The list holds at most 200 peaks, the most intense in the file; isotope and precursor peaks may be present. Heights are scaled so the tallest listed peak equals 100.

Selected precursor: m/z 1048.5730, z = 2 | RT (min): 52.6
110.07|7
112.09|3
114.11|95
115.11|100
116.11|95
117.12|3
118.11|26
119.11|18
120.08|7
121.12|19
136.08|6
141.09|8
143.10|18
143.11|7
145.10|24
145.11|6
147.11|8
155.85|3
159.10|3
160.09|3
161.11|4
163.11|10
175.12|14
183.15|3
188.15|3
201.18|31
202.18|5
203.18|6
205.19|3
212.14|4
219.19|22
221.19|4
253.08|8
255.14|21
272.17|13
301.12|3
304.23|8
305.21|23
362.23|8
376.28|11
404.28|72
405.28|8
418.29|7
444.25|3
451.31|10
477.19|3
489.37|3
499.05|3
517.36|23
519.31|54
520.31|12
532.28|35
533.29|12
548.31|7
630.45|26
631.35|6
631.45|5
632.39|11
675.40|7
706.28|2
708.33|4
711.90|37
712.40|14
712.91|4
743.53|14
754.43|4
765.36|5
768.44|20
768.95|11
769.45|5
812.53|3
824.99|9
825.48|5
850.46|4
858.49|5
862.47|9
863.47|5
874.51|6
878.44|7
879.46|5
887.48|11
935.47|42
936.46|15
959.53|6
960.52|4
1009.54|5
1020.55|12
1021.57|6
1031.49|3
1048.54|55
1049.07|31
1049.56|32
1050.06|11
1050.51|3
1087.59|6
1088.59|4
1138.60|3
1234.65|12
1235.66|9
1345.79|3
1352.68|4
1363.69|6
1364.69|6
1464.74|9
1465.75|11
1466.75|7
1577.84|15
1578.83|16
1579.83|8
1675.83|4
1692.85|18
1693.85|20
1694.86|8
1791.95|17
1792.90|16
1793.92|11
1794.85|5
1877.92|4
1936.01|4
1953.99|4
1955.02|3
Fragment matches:
mz,ion
115.11,tag reporter
114.11,tag reporter
116.11,tag reporter
404.28,b1
519.31,b2
532.28,y4
118.11,tag reporter
305.21,tag ion
255.14,y2-NH3
1693.85,y14 iso1
121.12,tag reporter
119.11,tag reporter
1692.85,y14
1578.83,y13 iso1
1577.84,y13
175.12,y1
272.17,y2
533.29,y4 iso1
1234.65,y10
520.31,b2 iso1
632.39,b3
1465.75,y12 iso1
376.28,a1
862.47,b5
1464.74,y12
1235.66,y10 iso1
1694.86,y14 iso2
1579.83,y13 iso2
405.28,b1 iso1
1466.75,y12 iso2
1087.59,y9
1363.69,y11
136.08,imm(Y)
959.53,y8
631.35,y5
1364.69,y11 iso1
863.47,b5 iso1
858.49,y7
1009.54,b6
1675.83,y14-NH3
1088.59,y9 iso1
1352.68,b9
112.09,imm(R-NH3)
117.12,tag reporter
Candidate: [iTRAQ8plex]-VDLTEFQTNLVPYPR, high, 99%
Mods: an iTRAQ 8-plex tag on the N-terminus
Elemental formula: C89[13C]7H150N23[15N]O28
Mass error: +2.8 ppm
Share of listed intensity explained: 53%
Backbone bonds with an ion: 13 of 14
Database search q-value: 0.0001
Observed mass: 2095.131 Da
Cleavage: one end was not made by the enzyme

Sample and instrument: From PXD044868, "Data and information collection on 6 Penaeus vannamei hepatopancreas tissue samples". organism=Penaeus vannamei. Recorded for this sample: material: hepatopancreas; treatment: white spot syndrome virus infection; time: 12 h post infection. The digesting enzyme was trypsin. The peptides were measured on Q Exactive HF.